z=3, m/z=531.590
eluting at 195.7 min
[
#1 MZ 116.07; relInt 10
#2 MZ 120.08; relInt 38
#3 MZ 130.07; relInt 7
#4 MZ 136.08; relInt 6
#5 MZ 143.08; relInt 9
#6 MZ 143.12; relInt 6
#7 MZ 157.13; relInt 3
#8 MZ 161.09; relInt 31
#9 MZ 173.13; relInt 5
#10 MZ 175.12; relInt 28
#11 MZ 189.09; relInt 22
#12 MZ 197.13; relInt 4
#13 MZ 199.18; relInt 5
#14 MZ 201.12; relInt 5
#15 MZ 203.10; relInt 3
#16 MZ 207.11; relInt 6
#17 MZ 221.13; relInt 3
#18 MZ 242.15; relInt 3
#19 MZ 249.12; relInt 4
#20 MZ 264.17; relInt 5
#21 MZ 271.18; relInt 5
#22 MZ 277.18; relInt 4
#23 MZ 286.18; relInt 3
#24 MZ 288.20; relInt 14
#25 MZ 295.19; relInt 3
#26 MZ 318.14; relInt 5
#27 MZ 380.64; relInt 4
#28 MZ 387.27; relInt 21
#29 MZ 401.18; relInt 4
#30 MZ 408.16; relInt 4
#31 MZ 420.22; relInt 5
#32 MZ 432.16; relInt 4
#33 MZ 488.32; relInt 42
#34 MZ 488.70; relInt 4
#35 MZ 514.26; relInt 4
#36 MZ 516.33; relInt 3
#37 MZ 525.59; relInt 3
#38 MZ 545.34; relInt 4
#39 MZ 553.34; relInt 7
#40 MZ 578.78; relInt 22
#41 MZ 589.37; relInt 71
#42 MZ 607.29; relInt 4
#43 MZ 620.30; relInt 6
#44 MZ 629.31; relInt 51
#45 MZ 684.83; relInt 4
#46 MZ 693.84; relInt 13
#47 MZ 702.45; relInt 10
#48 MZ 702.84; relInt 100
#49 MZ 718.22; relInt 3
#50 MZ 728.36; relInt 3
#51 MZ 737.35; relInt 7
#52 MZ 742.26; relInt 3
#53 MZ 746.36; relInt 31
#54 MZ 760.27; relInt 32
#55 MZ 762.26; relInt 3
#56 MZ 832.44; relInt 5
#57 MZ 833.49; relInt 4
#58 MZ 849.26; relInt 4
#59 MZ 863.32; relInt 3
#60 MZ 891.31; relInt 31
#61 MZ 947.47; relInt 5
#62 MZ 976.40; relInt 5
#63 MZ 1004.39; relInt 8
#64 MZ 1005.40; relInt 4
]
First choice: TSFTGEDMLTTVLR + a sodium ion in place of a proton (+21.982 Da) (site open)
Confidence in the match: high, 90%
Precursor neutral mass: 1591.748 Da
Peak assignments: {"imm. F": 120.08, "a2": 161.09, "internal TV-CO": 173.13, "y1": 175.12, "b2": 189.09, "internal TV": 201.12, "internal TT": 203.10, "internal FT-CO": 221.13, "internal FT": 249.12, "y2-NH3": 271.18, "y5-H2O 2+": 286.18, "y2": 288.20, "y5 2+": 295.19, "b3-H2O": 318.14, "y3": 387.27, "y4": 488.32, "precursor-H2O 3+": 525.59, "y10 2+": 578.78, "y5": 589.37, "y11-H2O 2+": 620.30, "y11 2+": 629.31, "y12-H2O 2+": 693.84, "y6": 702.45, "y12 2+": 702.84, "y13-H2O 2+": 737.35, "b7-H2O": 742.26, "y13 2+": 746.36, "b7": 760.27, "y7": 833.49, "a8": 863.32, "b8": 891.31}

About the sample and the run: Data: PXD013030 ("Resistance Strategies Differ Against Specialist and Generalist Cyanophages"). Sample conditions: organism: Synechococcus; treatment: uninfected. Digestion: trypsin. For these measurements the instrument was Q Exactive and fragmentation was done by HCD.